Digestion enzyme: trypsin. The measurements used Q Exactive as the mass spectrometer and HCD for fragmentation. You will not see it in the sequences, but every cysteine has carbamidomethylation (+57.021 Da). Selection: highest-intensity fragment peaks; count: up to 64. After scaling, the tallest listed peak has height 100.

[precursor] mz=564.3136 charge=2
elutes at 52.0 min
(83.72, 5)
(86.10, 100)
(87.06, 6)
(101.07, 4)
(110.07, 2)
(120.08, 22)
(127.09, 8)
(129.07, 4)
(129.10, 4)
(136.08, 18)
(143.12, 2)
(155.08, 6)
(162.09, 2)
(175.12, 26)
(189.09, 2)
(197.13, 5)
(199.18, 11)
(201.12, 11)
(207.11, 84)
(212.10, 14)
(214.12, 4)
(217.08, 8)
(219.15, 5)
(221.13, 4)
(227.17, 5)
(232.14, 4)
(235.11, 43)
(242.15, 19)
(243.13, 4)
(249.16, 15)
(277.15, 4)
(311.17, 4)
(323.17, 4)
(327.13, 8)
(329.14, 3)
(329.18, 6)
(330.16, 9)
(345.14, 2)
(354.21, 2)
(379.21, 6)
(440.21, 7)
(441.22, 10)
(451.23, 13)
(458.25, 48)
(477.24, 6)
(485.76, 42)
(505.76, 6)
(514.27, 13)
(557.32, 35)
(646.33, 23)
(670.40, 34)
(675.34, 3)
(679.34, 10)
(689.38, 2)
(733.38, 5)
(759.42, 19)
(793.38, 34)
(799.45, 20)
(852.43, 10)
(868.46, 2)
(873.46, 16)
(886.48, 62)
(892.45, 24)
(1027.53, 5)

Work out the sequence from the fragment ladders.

With a charge of 2+, the precursor at m/z 564.3136 amounts to 1126.613 Da as a neutral molecule.

From the C-terminus, the y series, with water plus one proton (19.018) as its origin:
y1 175.12: +156.10 = R
y3 458.25: +283.13 = possibly P + W (order not shown)
y4 557.32: +99.07 = V
y5 670.40: +113.08 = L/I
y6 799.45: +129.05 = E
y7 886.48: +87.03 = S
From the last y ion to the whole peptide (MH+): 241.14 = possibly L/I + Q (order not shown)

The b-ion series, read from the N-terminus, with a start of 1.007 (one proton):
b 129.07: +128.06 = possibly Q, or A + G (order not shown)
b 242.15: +113.08 = L/I
b 329.18: +87.03 = S

So far the sequence reads (128.06 Da)LSELV(283.13 Da)R, with masses in place of the unread parts. L stands for leucine or isoleucine, which have the same mass.

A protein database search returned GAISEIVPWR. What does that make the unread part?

128.06 Da is GA, whose residues add up to 128.059.
283.13 Da is PW, whose residues add up to 283.132.
Whole peptide: calculated 1126.613 Da, measured 1126.613.

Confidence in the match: very high, 99%
Assignments: 86.10 = immonium L/I, 101.07 = a2, 129.07 = b2, 175.12 = y1, 189.09 = internal-SE-CO, 197.13 = internal-VP, 201.12 = internal-IS, 217.08 = internal-SE, 242.15 = b3, 243.13 = internal-EI, 311.17 = b4-H2O, 329.18 = b4, 330.16 = internal-ISE, 440.21 = b5-H2O, 441.22 = y3-NH3, 458.25 = y3, 557.32 = y4, 670.40 = y5, 799.45 = y6, 868.46 = y7-H2O, 886.48 = y7